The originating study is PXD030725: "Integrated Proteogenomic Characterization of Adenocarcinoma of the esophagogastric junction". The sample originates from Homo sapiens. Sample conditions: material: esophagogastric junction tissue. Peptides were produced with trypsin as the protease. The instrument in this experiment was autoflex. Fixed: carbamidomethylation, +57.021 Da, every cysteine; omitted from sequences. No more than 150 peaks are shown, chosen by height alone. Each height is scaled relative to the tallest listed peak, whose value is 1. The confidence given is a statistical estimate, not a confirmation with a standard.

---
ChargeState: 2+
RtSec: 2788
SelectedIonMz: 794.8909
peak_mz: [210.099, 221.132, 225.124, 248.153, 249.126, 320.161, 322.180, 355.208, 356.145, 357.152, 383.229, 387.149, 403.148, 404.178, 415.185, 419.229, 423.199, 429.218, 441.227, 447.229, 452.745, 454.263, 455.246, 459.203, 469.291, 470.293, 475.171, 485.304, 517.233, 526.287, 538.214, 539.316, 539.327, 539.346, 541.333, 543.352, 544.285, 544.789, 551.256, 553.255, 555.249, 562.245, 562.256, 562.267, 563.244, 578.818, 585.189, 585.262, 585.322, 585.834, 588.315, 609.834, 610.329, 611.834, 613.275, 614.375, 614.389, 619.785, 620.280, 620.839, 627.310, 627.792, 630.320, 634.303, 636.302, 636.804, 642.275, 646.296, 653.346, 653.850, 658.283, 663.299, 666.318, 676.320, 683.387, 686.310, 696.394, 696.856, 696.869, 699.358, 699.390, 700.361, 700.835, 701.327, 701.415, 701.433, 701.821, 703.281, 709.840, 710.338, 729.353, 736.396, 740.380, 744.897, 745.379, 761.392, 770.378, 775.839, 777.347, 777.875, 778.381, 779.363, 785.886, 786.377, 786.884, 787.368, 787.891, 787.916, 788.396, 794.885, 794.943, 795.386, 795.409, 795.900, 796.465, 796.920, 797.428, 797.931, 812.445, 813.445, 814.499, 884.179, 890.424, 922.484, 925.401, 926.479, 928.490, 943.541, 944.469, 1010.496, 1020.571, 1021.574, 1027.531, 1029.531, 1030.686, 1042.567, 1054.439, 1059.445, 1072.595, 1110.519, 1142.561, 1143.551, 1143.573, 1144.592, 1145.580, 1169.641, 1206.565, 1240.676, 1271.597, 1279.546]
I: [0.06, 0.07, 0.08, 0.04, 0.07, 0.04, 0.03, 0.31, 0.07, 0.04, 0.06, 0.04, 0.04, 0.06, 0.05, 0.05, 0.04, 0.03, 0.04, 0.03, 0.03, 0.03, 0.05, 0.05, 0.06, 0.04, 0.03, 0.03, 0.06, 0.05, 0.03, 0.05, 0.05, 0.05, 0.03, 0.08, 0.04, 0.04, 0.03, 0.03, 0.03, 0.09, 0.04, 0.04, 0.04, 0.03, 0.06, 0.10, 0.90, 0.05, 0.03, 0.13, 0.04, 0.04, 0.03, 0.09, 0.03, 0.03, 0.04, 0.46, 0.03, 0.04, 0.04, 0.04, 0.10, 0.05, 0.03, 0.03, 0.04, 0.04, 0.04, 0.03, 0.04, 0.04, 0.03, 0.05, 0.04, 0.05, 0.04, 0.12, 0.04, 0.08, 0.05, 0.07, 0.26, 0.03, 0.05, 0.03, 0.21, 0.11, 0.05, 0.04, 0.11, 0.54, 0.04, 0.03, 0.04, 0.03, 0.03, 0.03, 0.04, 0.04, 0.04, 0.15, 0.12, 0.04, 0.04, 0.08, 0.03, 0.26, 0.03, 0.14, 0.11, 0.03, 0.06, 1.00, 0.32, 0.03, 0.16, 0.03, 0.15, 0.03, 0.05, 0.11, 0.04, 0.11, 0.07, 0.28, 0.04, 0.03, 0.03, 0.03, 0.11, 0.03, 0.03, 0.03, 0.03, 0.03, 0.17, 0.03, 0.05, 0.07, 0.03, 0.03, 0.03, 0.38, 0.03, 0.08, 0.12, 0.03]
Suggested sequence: GLFEDTNLCAIHAK
Confidence: 99%
Could also be: none
PTMs: only the fixed ones
Precursor error: -2.7 ppm
Bond coverage: 10 of 13
Residues whose order the peaks leave open: G1-L2, A10-I11, A13-K14
Annotated peaks: 355.21 = y3, 419.23 = a4, 429.22 = b4-H2O, 447.23 = b4, 459.20 = internal NLCA, 539.33 = y5, 562.26 = b5, 627.31 = y11-H2O^2+, 627.79 = y11-NH3^2+, 636.30 = y11^2+, 636.80 = y11^2+ isotope, 663.30 = b6, 686.31 = b12^2+, 699.36 = y6, 700.36 = y6 isotope, 700.84 = y12-H2O^2+, 701.33 = y12-NH3^2+, 709.84 = y12^2+, 710.34 = y12^2+ isotope, 777.35 = b7, 785.89 = parent-H2O^2+, 786.38 = parent-NH3^2+, 786.88 = parent-NH3^2+ isotope, 794.89 = parent^2+, 795.39 = parent^2+ isotope, 812.45 = y7, 813.45 = y7 isotope, 890.42 = b8, 926.48 = y8, 1010.50 = y9-NH3, 1027.53 = y9, 1142.56 = y10, 1143.57 = y10 isotope, 1271.60 = y11